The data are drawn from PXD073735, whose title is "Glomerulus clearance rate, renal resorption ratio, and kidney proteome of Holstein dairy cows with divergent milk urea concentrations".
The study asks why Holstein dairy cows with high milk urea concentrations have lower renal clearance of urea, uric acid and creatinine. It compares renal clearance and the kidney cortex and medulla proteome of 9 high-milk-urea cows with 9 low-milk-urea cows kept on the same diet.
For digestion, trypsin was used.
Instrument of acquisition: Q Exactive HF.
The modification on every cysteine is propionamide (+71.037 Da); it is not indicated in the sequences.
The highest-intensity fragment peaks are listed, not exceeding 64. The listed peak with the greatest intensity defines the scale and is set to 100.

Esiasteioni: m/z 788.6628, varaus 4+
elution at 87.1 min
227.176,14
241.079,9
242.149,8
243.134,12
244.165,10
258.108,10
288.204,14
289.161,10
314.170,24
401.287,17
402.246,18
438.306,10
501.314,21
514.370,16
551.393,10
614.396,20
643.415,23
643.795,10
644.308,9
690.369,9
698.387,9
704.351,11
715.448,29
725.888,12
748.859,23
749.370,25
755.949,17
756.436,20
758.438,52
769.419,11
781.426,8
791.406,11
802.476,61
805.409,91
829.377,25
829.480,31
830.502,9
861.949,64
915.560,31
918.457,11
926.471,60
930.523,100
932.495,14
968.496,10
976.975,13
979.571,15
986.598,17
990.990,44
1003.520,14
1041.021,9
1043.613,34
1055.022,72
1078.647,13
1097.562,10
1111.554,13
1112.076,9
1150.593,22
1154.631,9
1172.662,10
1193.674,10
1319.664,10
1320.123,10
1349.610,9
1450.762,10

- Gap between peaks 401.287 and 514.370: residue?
  The gap is 113.083, which matches leucine or isoleucine (L/I), residue mass 113.084.

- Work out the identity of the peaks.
  288.204 [y(2)+ +IR], 401.287 [y(3)+ +L], 514.370 [y(4)+ +I], 643.415 [y(5)+ +E], 758.438 [y(6)+ +D], 829.480 [y(7)+ +A], 930.523 [y(8)+ +T], 1043.613 [y(9)+ +L], 829.377 [b(7)+], 643.795 [b(10)++ +WRD], 748.859 [b(12)++ +PL], 805.409 [b(13)++ +L], 861.949 [b(14)++ +L], 926.471 [b(15)++ +E], 990.990 [b(16)++ +E], 1055.022 [b(17)++ +Q], 1111.554 [b(18)++ +L], 1319.664 [b(22)++], 1154.631 [y(10)-NH3+], 227.176 [LL internal], 242.149 [QL internal], 243.134 [LE internal], 258.108 [EQ internal]

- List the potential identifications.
  1. PSRPEFDWRDPLLLEEQLTADEILIR	confident, 99%